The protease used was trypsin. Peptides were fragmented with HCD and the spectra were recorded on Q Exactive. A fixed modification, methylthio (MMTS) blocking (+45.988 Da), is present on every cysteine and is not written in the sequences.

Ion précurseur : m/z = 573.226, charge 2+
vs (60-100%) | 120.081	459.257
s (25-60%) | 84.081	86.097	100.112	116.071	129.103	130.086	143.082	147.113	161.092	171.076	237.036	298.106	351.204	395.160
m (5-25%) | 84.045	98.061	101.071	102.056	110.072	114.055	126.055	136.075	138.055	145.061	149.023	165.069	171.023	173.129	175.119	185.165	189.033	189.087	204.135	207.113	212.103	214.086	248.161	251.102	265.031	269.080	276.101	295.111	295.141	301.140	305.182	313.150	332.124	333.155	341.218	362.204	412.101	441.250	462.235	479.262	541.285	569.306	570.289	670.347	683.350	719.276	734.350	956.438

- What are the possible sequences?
  * DCFM(+15.99)QPGGTK: confident, 99%

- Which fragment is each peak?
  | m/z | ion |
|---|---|
| 84.045 | imm. Q-NH3 |
| 84.081 | imm. K-NH3 |
| 101.071 | imm. Q |
| 120.081 | imm. F |
| 129.103 | y1-H2O+ |
| 130.086 | y1-NH3+ |
| 147.113 | y1+ |
| 212.103 | int(PGG) |
| 237.036 | a2+ |
| 248.161 | y2+ |
| 265.031 | b2+ |
| 305.182 | y3+ |
| 313.150 | int(PGGT) |
| 362.204 | y4+ |
| 412.101 | b3+ |
| 441.250 | y5-H2O+ |
| 459.257 | y5+ |
| 569.306 | y6-H2O+ |
| 570.289 | y6-NH3+ |
| 734.350 | y7+ |

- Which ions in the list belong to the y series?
  y1, y2, y3, y4, y5 and y7.

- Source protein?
  Zinc finger CCHC domain-containing protein 17 (ZCCHC17, Q9NP64), residues 145 to 154.